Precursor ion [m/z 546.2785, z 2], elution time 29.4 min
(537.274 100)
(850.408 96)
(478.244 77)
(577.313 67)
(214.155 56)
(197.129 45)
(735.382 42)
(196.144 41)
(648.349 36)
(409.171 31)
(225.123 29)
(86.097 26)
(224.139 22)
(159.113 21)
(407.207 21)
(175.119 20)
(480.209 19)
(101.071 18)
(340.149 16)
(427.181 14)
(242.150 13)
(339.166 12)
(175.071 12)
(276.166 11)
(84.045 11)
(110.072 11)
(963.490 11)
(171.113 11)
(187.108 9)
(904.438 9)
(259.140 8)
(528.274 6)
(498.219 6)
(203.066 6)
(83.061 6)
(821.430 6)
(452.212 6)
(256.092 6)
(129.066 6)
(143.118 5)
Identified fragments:
* 175.119 = y(1)
* 276.166 = y(2)
* 407.207 = y(3)
* 478.244 = y(4)
* 577.313 = y(5)
* 648.349 = y(6)
* 735.382 = y(7)
* 850.408 = y(8)
* 963.490 = y(9)
* 242.150 = b(2)
* 259.140 = y(2)-NH3
* 224.139 = b(2)-H2O
* 225.123 = b(2)-NH3
* 339.166 = b(3)-H2O
* 340.149 = b(3)-NH3
* 427.181 = b(4)-NH3
* 498.219 = b(5)-NH3
* 101.071 = a(1)
* 214.155 = a(2)
* 537.274 = prec-H2O++
* 143.118 = internal AV-CO
* 171.113 = internal AV
* 175.071 = internal DS-CO
* 203.066 = internal DS
* 84.045 = Imm-Q-NH3
* 86.097 = Imm-L/I
Assignment: QLDSAVAMTR - secure, 99%
Modified residues: none
Elemental formula: C44H78N14O16S
Calculated mass: 1090.5441 Da
Precursor mass error: -1.5 ppm
Matched intensity: 77%
From protein: UspA domain protein (Pden_1849, A1B352)
Position in protein: 18-27
Species: Paracoccus denitrificans
Precursor neutral mass: 1090.542 Da
Order taken from the database: none

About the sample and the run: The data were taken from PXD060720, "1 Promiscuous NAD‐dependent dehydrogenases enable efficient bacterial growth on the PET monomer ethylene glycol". Sample species: Paracoccus denitrificans SD1. Recorded for this sample: material: cells. Protein digestion was performed with trypsin. Setup: Orbitrap Exploris 480, HCD.